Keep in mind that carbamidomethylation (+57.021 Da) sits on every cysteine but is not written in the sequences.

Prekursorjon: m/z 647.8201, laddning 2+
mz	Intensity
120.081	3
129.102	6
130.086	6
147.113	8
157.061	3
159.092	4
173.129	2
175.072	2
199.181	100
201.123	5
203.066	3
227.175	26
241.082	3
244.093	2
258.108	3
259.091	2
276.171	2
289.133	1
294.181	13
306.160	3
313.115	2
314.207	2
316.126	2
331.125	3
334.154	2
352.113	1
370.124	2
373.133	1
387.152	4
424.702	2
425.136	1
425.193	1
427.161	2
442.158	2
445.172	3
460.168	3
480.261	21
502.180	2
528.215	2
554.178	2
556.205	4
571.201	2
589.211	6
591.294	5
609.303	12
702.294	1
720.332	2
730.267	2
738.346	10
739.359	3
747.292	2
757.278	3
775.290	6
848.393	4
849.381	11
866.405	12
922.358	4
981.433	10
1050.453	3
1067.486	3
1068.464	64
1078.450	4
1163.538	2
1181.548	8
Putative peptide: ILSN[Deamidated]QEEWFK - 99%
Mods: deamidation on N4 | Calculated mass: 1293.6241 Da | Precursor error: +1.2 ppm | Bonds covered: 9 of 9 | Order not shown by the fragments: none
Labelled peaks: 120.081: F immonium, 129.102: y1-H2O, 130.086: y1-NH3, 147.113: y1, 159.092: W immonium, 173.129: LS-CO internal, 175.072: SN[Deamidated]-CO internal, 199.181: a2, 201.123: LS internal, 203.066: SN[Deamidated] internal, 227.175: b2, 241.082: EE-H2O internal, 244.093: N[Deamidated]Q internal, 258.108: QE internal, 259.091: EE internal, 276.171: y2-H2O, 294.181: y2, 306.160: WF-CO internal, 313.115: SN[Deamidated]Q-H2O internal, 314.207: b3, 331.125: SN[Deamidated]Q internal, 334.154: WF internal, 373.133: N[Deamidated]QE internal, 387.152: QEE internal, 424.702: y6-H2O²⁺, 425.193: y6-NH3²⁺, 427.161: EEW-H2O internal, 445.172: EEW internal, 460.168: SN[Deamidated]QE internal, 480.261: y3, 502.180: N[Deamidated]QEE internal, 591.294: y4-H2O, 609.303: y4, 720.332: y5-H2O, 738.346: y5, 848.393: y6-H2O, 849.381: y6-NH3, 866.405: y6, 981.433: y7, 1050.453: y8-H2O, 1068.464: y8, 1163.538: y9-H2O, 1181.548: y9

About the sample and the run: Sample: Homo sapiens. Cleaved with trypsin. How were the ions fragmented? By HCD.